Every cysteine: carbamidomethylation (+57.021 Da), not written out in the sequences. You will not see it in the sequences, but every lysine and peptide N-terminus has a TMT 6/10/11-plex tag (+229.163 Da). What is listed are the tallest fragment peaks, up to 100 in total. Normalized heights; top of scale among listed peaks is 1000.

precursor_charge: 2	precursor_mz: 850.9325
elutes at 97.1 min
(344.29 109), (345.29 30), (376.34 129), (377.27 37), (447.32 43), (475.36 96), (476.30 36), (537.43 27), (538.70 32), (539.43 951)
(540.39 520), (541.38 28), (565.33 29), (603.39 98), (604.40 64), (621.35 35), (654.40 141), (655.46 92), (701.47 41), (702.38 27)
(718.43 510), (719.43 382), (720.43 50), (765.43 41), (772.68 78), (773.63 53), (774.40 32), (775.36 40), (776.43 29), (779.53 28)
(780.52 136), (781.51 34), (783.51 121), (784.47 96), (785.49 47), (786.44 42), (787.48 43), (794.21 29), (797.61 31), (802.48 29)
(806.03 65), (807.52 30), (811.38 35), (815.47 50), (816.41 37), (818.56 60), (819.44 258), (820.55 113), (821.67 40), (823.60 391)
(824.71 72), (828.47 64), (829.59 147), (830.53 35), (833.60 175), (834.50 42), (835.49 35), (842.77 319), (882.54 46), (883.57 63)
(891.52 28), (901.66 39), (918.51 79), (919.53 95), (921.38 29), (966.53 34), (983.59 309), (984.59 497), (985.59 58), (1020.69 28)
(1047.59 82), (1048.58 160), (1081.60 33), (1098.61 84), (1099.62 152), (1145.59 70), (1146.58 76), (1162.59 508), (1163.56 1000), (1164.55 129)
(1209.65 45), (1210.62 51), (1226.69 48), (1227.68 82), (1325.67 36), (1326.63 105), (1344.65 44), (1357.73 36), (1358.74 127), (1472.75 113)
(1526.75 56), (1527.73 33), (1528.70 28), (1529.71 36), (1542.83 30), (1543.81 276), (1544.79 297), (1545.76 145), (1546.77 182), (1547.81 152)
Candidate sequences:
* NMQDTVEDYK | 99%
Modified residues: only the fixed ones
Monoisotopic mass: 1699.8493 Da
Mass error: +0.7 ppm
Intensity explained: 35%
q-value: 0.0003
Fragment assignments: 344.29 b1; 376.34 y1; 377.27 y1 isotope; 447.32 a2; 475.36 b2; 476.30 b2 isotope; 539.43 y2; 603.39 b3; 654.40 y3; 701.47 b4-NH3; 718.43 b4; 765.43 y4-H2O; 783.51 y4; 802.48 b5-NH3; 819.44 b5; 820.55 b5 isotope; 882.54 y5; 918.51 b6; 966.53 y6-NH3; 983.59 y6; 1047.59 b7; 1081.60 y7-NH3; 1098.61 y7; 1145.59 b8-NH3; 1162.59 b8; 1209.65 y8-NH3; 1226.69 y8; 1325.67 b9; 1357.73 y9

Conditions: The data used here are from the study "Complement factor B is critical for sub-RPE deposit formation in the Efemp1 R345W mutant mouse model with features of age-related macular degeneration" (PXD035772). The sample was sourced from Mus musculus. The digesting enzyme was trypsin. Instrument = Orbitrap Fusion Lumos; fragmentation = CID. Fragment masses are of low resolution, good to about 0.5 m/z.